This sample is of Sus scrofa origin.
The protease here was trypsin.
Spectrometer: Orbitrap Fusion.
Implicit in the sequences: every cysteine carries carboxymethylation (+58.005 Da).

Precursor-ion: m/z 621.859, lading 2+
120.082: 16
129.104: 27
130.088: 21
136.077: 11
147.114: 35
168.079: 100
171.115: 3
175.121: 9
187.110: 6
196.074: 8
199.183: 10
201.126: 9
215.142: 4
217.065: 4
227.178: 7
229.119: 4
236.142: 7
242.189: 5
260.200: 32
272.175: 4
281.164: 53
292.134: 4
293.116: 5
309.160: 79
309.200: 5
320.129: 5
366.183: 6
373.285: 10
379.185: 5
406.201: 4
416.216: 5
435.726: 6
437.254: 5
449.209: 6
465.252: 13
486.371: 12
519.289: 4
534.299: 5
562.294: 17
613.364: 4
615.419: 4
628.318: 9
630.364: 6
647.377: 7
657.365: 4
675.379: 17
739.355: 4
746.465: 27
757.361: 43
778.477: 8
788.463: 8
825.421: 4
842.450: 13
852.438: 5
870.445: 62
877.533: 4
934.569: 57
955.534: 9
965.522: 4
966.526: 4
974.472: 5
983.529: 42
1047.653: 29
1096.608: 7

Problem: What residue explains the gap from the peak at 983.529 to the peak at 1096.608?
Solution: The two peaks differ by 113.079; this matches leucine or isoleucine (L/I), residue mass 113.084.

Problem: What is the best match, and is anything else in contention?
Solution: VEWVNELILK, 0.99

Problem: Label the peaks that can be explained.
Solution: 129.104 is y1-H2O | 130.088 is y1-NH3 | 147.114 is y1 | 201.126 is a2 | 229.119 is b2 | 242.189 is y2-H2O | 260.200 is y2 | 373.285 is y3 | 486.371 is y4 | 615.419 is y5 | 628.318 is b5 | 739.355 is b6-H2O | 757.361 is b6 | 842.450 is a7 | 852.438 is b7-H2O | 870.445 is b7 | 955.534 is a8 | 965.522 is b8-H2O | 966.526 is b8-H2O 13C | 983.529 is b8 | 1096.608 is b9

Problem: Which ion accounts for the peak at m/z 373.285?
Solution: m/z 373.285 is labelled y3, which refers to the last 3 residues (ILK), charge 1+.

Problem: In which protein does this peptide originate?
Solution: Alpha-2,8-sialyltransferase 8B (ST8SIA2, M1FW61), residues 252 to 261.